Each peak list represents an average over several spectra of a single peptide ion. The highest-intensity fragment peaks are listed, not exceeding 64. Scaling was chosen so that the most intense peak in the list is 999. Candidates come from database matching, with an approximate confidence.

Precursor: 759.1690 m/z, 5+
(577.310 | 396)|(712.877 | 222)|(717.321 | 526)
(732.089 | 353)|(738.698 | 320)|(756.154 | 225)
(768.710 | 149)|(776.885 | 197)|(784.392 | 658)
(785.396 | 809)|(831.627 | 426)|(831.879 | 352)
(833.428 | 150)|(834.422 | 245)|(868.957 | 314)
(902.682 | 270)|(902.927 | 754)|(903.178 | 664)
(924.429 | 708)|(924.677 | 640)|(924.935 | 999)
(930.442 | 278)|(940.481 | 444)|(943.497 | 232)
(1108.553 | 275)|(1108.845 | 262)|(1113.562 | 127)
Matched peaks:
m/z 577.31: y(5)
m/z 738.70: y(20)+++
m/z 868.96: y(16)++
m/z 776.89: y(14)++
m/z 833.43: y(15)++
Likeliest peptide: PSSVVYFSHDEATASPQDHALERPPPAQEAPHPAR
Match confidence: toss-up, 60%
Alternatives: other (toss-up, 40%)

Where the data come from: Organism(s): Zea mays. Note that fragmentation was by CID.